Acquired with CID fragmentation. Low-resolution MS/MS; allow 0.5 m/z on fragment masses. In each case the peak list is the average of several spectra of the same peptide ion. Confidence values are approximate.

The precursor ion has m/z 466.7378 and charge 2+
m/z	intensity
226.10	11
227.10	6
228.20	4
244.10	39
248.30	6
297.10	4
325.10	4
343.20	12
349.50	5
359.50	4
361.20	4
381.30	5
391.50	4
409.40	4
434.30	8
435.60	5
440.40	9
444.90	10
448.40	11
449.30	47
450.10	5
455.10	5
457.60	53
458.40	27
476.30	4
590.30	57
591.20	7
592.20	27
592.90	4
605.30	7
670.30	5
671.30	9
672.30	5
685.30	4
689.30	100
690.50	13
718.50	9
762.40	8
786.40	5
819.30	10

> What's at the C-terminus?
Lysine, written K.

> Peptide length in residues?
It has 8 residues.

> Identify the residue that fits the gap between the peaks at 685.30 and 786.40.
Observed difference: 101.10. Matching residue: threonine (T). Residue mass: 101.05.

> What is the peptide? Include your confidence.
DQVNDLTK
Probability correct: 99%
Also possible: none found

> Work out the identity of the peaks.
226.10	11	b2-H2O
227.10	6	none
228.20	4	none
244.10	39	b2
248.30	6	y2
297.10	4	none
325.10	4	b3-H2O
343.20	12	b3
349.50	5	none
359.50	4	none
361.20	4	y3
381.30	5	none
391.50	4	none
409.40	4	y7++
434.30	8	none
435.60	5	none
440.40	9	none
444.90	10	none
448.40	11	none
449.30	47	none
450.10	5	none
455.10	5	none
457.60	53	precursor-H2O++
458.40	27	none
476.30	4	y4
590.30	57	y5
591.20	7	y5 isotope
592.20	27	none
592.90	4	none
605.30	7	none
670.30	5	none
671.30	9	none
672.30	5	none
685.30	4	b6
689.30	100	y6
690.50	13	none
718.50	9	none
762.40	8	none
786.40	5	b7
819.30	10	none

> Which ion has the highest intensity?
m/z 689.30 is assigned as y6, that is, the last 6 residues (VNDLTK), charge 1+.

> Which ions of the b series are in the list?
b2, b3, b6 and b7.

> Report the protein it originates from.
UPF0642 protein C32H8.05 (SPBC32H8.05, Q96WW3), residues 39 to 46.

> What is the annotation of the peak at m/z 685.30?
m/z 685.30 is assigned as b6, that is, the first 6 residues (DQVNDL), charge 1+.